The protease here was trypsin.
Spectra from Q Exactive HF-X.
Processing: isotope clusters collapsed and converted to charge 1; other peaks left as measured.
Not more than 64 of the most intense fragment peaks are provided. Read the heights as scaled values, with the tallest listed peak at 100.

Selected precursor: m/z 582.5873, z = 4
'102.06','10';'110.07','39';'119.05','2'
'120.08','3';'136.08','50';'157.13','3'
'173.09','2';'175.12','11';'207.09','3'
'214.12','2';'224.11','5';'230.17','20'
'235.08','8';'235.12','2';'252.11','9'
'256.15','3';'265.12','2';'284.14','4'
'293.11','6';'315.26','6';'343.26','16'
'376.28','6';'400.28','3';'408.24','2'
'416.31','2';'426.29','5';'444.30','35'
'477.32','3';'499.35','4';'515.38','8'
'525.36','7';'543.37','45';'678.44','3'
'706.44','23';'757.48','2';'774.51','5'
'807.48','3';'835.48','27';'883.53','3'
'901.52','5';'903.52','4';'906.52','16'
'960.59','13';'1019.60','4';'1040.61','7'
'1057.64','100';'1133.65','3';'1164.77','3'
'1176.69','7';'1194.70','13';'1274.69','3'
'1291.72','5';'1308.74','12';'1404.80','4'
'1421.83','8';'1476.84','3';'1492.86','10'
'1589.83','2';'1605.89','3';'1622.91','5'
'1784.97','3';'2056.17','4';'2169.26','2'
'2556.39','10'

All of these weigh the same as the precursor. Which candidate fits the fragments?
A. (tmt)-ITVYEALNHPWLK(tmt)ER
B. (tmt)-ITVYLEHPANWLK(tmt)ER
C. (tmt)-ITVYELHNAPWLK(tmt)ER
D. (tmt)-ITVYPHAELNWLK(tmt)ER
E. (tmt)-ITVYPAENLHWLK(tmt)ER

(tmt)-ITVYEALNHPWLK(tmt)ER, choice A. Matched b and y ions stand at 17 for A, 8 for B, 11 for C, 8 for D and 8 for E.

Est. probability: 99%
Identified fragments: 175.12 is y1, 774.51 is y4, 960.59 is y5, 1057.64 is y6, 1194.70 is y7, 1308.74 is y8, 1421.83 is y9, 1492.86 is y10, 1784.97 is y12, 343.26 is b1, 444.30 is b2, 543.37 is b3, 706.44 is b4, 835.48 is b5, 906.52 is b6, 1019.60 is b7, 1133.65 is b8, 757.48 is y4-NH3, 1040.61 is y6-NH3, 1176.69 is y7-H2O, 1291.72 is y8-NH3, 1404.80 is y9-NH3, 426.29 is b2-H2O, 525.36 is b3-H2O, 315.26 is a1, 416.31 is a2, 515.38 is a3, 678.44 is a4, 807.48 is a5, 224.11 is int. NH-CO, 235.12 is int. HP, 252.11 is int. NH, 256.15 is int. PW-CO, 265.12 is int. YE-CO, 284.14 is int. PW, 293.11 is int. YE, 883.53 is int. PWLK(tmt)E, 102.06 is E immonium, 110.07 is H immonium, 136.08 is Y immonium, 230.17 is intact tag